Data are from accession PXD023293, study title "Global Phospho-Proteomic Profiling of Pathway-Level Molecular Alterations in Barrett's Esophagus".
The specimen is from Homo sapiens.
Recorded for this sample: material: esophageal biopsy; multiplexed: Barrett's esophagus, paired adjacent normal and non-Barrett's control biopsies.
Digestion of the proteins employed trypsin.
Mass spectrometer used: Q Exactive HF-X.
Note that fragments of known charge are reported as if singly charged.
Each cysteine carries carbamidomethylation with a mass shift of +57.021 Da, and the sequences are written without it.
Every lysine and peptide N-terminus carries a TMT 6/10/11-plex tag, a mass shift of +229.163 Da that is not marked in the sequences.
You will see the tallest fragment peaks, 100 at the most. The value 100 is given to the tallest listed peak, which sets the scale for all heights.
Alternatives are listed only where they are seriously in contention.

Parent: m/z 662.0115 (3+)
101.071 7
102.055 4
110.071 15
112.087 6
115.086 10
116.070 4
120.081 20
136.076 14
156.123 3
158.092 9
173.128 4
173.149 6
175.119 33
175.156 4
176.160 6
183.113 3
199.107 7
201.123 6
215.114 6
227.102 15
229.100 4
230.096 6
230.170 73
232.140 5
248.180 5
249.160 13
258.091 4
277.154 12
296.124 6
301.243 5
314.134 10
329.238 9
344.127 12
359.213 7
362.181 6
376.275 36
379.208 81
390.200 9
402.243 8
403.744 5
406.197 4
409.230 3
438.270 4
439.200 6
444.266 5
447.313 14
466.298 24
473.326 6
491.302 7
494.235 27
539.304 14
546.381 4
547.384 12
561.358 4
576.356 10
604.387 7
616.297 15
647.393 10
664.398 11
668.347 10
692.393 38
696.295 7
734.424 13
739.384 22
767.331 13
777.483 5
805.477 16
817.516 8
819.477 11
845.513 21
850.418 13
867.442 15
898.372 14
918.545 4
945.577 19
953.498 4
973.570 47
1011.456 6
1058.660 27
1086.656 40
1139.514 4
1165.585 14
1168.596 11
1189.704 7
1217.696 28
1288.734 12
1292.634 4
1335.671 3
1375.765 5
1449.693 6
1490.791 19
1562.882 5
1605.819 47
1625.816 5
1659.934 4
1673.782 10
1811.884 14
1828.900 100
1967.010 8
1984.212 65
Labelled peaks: 175.12 = y1, 232.14 = y2, 379.21 = y3, 494.24 = y4, 696.30 = y6, 767.33 = y7, 898.37 = y8, 1011.46 = y9, 1139.51 = y10, 1625.82 = y12, 359.21 = b1, 845.51 = b3, 973.57 = b4, 1086.66 = b5, 1217.70 = b6, 1288.73 = b7, 1375.77 = b8, 1490.79 = b9, 1605.82 = b10, 158.09 = y1-NH3, 215.11 = y2-NH3, 362.18 = y3-NH3, 817.52 = a3, 945.58 = a4, 1058.66 = a5, 1189.70 = a6, 101.07 = imm Q, 102.06 = imm E, 112.09 = imm R-NH3, 120.08 = imm F, 230.17 = cleaved tag
Ranking: {"EKEQLMASDDFGR": 0.99}
Modified residues: only the fixed ones; Protein match: Spectrin alpha chain, non-erythrocytic 1 (SPTAN1, Q13813); Protein positions: 273-285; Organism: Homo sapiens; Measured neutral mass: 1983.013 Da; Order taken from the database: K2-E3